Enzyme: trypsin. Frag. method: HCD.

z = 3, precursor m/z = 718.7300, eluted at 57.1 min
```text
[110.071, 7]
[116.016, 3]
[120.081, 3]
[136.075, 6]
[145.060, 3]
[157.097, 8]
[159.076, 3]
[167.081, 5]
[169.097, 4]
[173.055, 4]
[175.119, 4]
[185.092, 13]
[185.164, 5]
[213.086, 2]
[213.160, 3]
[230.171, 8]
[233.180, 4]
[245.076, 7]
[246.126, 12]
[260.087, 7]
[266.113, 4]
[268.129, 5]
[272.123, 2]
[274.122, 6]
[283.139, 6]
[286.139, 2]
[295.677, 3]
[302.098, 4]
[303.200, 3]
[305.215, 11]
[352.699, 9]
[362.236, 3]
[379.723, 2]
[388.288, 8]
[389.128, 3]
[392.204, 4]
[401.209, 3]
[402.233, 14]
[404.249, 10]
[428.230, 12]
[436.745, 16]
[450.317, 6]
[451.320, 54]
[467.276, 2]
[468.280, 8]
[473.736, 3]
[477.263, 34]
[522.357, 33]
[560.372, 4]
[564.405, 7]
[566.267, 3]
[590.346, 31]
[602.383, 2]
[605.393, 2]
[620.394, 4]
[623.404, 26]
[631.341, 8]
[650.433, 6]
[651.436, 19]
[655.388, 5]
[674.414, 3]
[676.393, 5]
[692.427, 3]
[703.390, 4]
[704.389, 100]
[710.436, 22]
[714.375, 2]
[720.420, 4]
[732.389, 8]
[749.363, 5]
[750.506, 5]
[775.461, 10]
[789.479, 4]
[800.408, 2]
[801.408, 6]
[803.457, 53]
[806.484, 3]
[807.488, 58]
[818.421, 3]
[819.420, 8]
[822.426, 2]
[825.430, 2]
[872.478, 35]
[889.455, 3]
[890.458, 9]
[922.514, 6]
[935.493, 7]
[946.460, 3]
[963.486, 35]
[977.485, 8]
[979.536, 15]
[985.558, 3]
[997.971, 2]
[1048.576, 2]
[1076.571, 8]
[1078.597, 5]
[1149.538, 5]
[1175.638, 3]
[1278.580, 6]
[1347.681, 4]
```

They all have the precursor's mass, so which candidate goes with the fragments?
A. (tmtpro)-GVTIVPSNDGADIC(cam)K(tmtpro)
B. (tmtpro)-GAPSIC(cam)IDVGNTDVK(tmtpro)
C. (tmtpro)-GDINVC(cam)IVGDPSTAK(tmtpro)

Pick C, (tmtpro)-GDINVC(cam)IVGDPSTAK(tmtpro).

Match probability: 0.99
Interpreted peaks:
ion	m/z
y1	451.320
y2	522.357
y3	623.404
y4	710.436
y5	807.488
y5++	404.249
y6	922.514
y7	979.536
y8	1078.597
b1	362.236
b2	477.263
b3	590.346
b4	704.389
b5	803.457
b6	963.486
b7	1076.571
b8	1175.638
b10	1347.681
y3-H2O	605.393
y3-H2O++	303.200
y4-H2O	692.427
y5-H2O	789.479
b6-NH3	946.460
a4	676.393
a5	775.461
a6	935.493
a7	1048.576
int. GD-CO	145.060
int. VG	157.097
int. PS-H2O	167.081
int. GD	173.055
int. PS	185.092
int. IV-CO	185.164
int. DP	213.086
int. IV	213.160
int. C(cam)I-CO	246.126
int. PST-H2O	268.129
int. VGD	272.123
int. C(cam)I	274.122
int. PST	286.139
cleaved tag	305.215